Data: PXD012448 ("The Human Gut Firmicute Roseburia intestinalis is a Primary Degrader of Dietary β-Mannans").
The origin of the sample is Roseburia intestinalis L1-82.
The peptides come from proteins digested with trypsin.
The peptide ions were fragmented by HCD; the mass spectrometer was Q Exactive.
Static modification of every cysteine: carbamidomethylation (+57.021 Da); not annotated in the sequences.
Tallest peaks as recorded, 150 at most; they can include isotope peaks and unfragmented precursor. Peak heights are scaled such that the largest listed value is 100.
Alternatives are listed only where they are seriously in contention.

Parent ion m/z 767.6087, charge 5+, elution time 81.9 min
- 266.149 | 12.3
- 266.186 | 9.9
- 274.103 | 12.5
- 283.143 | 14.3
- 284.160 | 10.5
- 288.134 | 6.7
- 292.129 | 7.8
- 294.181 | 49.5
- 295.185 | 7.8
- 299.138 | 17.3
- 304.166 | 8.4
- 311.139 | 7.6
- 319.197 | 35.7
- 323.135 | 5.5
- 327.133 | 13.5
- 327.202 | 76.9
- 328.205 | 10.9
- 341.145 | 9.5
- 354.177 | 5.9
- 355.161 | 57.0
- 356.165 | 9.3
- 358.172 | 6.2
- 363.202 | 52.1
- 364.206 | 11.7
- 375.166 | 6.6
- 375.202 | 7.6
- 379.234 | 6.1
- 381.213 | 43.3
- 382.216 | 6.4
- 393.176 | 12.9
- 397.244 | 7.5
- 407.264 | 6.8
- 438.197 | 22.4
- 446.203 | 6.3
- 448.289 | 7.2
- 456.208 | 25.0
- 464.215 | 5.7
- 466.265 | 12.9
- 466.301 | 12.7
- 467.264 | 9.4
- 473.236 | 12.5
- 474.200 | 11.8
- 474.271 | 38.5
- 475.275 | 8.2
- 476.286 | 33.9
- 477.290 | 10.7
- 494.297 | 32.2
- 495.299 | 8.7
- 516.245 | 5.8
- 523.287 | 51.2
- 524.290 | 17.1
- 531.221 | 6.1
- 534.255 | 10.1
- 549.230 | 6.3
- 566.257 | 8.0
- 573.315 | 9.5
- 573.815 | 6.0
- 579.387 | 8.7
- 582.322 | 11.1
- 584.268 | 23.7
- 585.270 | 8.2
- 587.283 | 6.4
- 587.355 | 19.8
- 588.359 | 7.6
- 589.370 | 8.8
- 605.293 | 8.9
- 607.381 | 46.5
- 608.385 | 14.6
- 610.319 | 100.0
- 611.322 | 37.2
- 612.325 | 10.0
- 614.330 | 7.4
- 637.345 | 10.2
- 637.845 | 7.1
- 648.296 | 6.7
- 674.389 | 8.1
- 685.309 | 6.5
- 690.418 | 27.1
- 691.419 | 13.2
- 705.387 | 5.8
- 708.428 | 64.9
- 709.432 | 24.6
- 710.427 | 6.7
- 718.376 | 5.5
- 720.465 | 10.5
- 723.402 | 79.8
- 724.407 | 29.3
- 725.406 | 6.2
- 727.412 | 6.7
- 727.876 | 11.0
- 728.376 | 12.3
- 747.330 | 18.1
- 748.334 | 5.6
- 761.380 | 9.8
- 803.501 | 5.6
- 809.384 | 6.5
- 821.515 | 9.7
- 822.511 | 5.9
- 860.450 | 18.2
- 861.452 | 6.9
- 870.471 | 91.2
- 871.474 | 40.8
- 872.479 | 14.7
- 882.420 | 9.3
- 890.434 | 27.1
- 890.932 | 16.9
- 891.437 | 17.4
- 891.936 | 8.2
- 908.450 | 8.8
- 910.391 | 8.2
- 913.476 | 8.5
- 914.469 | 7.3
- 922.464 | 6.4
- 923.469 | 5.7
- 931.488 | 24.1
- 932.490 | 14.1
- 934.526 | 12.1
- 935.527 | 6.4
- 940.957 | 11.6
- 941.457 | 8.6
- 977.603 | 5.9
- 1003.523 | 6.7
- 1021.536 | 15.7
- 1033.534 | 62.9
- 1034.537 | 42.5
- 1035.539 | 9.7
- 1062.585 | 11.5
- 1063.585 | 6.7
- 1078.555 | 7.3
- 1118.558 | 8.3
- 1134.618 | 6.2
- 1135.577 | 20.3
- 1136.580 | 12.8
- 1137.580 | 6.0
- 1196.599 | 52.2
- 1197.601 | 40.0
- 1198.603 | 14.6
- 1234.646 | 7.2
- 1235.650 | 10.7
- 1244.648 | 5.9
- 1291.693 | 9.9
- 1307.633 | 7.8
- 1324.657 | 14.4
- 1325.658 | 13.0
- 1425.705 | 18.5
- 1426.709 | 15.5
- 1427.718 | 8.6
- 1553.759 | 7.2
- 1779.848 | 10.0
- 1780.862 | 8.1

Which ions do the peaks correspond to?
266.149 = internal PVS-H2O, 274.103 = internal SAD, 283.143 = internal YF-CO, 284.160 = internal PVS, 292.129 = internal QY, 294.181 = internal PPV, 295.185 = internal PPV iso1, 299.138 = internal YY-CO, 304.166 = internal FGV, 311.139 = internal YF, 319.197 = y3, 327.133 = internal YY, 327.202 = b3, 328.205 = b3 iso1, 355.161 = internal PEQ, 356.165 = internal PEQ iso1, 358.172 = internal QTQ, 375.166 = internal TQY-H2O, 375.202 = internal AFGV, 381.213 = internal PPVS, 382.216 = internal PPVS iso1, 393.176 = internal TQY, 397.244 = internal PVSI, 407.264 = internal VLPP, 456.208 = internal TPEQ, 466.265 = y4, 474.200 = internal YYF, 474.271 = b4, 475.275 = b4 iso1, 494.297 = internal PPVSI, 495.299 = internal PPVSI iso1, 523.287 = y5, 524.290 = y5 iso1, 584.268 = internal PEQTQ, 585.270 = internal PEQTQ iso1, 587.283 = internal YYFL, 587.355 = b5, 588.359 = b5 iso1, 607.381 = internal PPVSIL, 608.385 = internal PPVSIL iso1, 610.319 = y6, 611.322 = y6 iso1, 612.325 = y6 iso2, 674.389 = b6, 705.387 = y7-H2O, 723.402 = y7, 724.407 = y7 iso1, 725.406 = y7 iso2, 727.412 = b7-H2O, 747.330 = internal PEQTQY, 748.334 = internal PEQTQY iso1, 860.450 = b8, 861.452 = b8 iso1, 870.471 = y8, 871.474 = y8 iso1, 872.479 = y8 iso2, 890.434 = y15^2, 890.932 = y15^2 iso1, 891.437 = y15^2 iso2, 891.936 = y15^2 iso3, 913.476 = b9-H2O, 931.488 = b9, 932.490 = b9 iso1, 940.957 = y16^2, 941.457 = y16^2 iso1, 1033.534 = y9, 1034.537 = y9 iso1, 1035.539 = y9 iso2, 1078.555 = b10, 1118.558 = b11-NH3, 1135.577 = b11, 1136.580 = b11 iso1, 1137.580 = b11 iso2, 1196.599 = y10, 1197.601 = y10 iso1, 1198.603 = y10 iso2, 1234.646 = b12, 1235.650 = b12 iso1, 1307.633 = y11-NH3, 1324.657 = y11, 1325.658 = y11 iso1, 1425.705 = y12, 1426.709 = y12 iso1, 1427.718 = y12 iso2, 1553.759 = y13, 1779.848 = y15, 1780.862 = y15 iso1

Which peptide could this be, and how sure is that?
NVIFLSADAFGVLPPVSILTPEQTQYYFLSGFTAK (confidence 99%)

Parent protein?
Phosphoenolpyruvate carboxykinase (ATP) (pckA, C7GDF5), residues 350 to 384.